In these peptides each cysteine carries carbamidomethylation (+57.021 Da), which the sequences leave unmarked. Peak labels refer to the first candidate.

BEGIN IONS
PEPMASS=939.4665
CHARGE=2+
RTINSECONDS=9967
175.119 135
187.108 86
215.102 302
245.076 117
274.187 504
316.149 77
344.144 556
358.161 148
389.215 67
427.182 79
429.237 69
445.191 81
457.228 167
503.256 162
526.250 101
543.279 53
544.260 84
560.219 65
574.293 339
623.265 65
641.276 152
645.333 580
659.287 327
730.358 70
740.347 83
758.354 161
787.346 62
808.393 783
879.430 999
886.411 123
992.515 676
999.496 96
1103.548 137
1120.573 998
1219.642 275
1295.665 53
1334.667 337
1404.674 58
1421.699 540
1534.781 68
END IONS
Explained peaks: 175.12 [y1 +R]; 274.19 [y2 +V]; 389.22 [y3 +D]; 503.26 [y4 +N]; 574.29 [y5 +A]; 645.33 [y6 +A]; 808.39 [y7 +Y]; 879.43 [y8 +A]; 992.52 [y9 +L]; 1120.57 [y10 +Q]; 1219.64 [y11 +V]; 1334.67 [y12 +D]; 1421.70 [y13 +S]; 1534.78 [y14 +L]; 215.10 [b2 +VD]; 344.14 [b3 +E]; 457.23 [b4 +L]; 544.26 [b5 +S]; 659.29 [b6 +D]; 758.35 [b7 +V]; 886.41 [b8 +Q]; 999.50 [b9 +L]; 1103.55 [y10-NH3]; 1404.67 [y13-NH3]; 526.25 [b5-H2O]; 641.28 [b6-H2O]; 740.35 [b7-H2O]; 187.11 [a2]; 316.15 [a3]; 429.24 [a4]; 730.36 [a7]; 245.08 [int(DE)]; 358.16 [int(DEL)]; 445.19 [int(DELS)]
Candidates:
1. VDELSDVQLAYAANDVR [99%]
Formula: C80H128N22O30
Theoretical neutral mass: 1876.9167 Da
Precursor mass error: +0.9 ppm
Cleavages seen: 15 of 16
Measured neutral mass: 1876.918 Da
Order not shown by the fragments: V1-D2

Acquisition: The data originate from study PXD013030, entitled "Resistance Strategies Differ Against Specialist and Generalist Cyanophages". Proteolysis: trypsin. The peptide ions were fragmented by HCD; the mass spectrometer was Q Exactive.